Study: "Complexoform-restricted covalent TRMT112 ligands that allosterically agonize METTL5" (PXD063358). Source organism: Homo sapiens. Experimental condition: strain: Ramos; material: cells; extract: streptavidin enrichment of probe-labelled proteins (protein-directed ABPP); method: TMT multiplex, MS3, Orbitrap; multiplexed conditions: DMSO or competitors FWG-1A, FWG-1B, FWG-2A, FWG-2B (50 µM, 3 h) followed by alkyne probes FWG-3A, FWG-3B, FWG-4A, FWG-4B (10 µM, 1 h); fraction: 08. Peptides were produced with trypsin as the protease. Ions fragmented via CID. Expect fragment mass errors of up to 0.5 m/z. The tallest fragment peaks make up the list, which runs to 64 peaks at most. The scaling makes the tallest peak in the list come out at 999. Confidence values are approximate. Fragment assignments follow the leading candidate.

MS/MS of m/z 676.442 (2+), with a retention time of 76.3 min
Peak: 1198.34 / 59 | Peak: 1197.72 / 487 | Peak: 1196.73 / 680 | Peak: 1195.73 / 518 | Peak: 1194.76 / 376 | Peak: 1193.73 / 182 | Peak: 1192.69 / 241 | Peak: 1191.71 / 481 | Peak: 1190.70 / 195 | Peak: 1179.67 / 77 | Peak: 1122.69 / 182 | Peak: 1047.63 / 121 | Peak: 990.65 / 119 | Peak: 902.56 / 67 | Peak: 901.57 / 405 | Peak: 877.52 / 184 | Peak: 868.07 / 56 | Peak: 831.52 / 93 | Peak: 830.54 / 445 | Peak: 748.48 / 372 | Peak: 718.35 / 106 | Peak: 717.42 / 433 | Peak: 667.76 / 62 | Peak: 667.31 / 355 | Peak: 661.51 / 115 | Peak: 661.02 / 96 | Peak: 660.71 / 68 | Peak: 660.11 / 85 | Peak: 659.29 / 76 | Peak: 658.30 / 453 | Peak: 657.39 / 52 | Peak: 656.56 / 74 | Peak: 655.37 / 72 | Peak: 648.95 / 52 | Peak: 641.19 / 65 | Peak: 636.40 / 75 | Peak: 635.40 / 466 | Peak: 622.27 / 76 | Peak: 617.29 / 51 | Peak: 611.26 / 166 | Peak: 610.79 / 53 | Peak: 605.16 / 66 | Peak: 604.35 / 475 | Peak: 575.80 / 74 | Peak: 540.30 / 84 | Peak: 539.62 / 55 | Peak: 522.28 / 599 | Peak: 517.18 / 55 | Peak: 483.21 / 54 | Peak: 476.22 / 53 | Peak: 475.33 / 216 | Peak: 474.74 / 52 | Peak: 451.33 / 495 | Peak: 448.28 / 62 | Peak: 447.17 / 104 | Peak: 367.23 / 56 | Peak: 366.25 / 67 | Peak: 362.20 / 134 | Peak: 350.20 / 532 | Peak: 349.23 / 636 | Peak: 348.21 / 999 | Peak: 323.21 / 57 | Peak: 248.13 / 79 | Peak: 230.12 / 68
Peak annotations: {"y1+": 451.33, "y2+": 522.28, "y3+": 635.40, "y4+": 748.48, "y5+": 877.52, "y6+": 990.65, "b1+": 362.20, "b2+": 475.33, "b3+": 604.35, "b4+": 717.42, "b5+": 830.54, "b6+": 901.57, "a2+": 447.17, "p-H2O++": 667.31, "b2+ iso1": 476.22, "b3+ iso1": 605.16, "y3+ iso1": 636.40, "b4+ iso1": 718.35, "b5+ iso1": 831.52, "b6+ iso1": 902.56}
Suggested sequence: [+304.2071]-GLEILAK[+304.2071] [99%]
PTMs: a TMTpro tag on the N-terminus and a TMTpro tag on K7
Chemical formula: C50[13C]14H112N10[15N]4O16
Explained intensity: 39%
Cleavages seen: 6 of 6
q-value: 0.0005
Taxon: Homo sapiens
Measured neutral mass: 1350.869 Da
Order taken from the database: none